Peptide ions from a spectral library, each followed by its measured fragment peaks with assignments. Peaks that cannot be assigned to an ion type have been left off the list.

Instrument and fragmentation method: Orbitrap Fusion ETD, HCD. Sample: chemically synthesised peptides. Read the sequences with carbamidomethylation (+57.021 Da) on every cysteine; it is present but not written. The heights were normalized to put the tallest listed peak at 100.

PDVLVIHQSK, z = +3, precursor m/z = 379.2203
110.071 73 immonium H
129.102 38 y1-H2O
130.086 16 y1-NH3
147.113 23 y1
185.092 32 a2
185.165 49 VL-CO internal
187.107 100 DV-CO internal
213.087 71 b2
213.160 30 VL internal
215.102 61 DV internal
234.144 13 y2
250.135 25 y4 2+
251.150 24 IH internal
266.124 49 HQ internal
306.676 14 y5 2+
312.155 92 b3
328.187 33 DVL internal
344.194 31 y3-H2O
345.176 33 y3-NH3
350.219 15 VIH internal
362.204 35 y3
397.244 20 a4
412.753 25 y7 2+
425.238 54 b4
481.250 13 y4-H2O
496.313 13 a5
499.262 100 y4
524.309 20 b5
612.345 74 y5
711.414 61 y6
824.500 40 y7
Confidence: 99%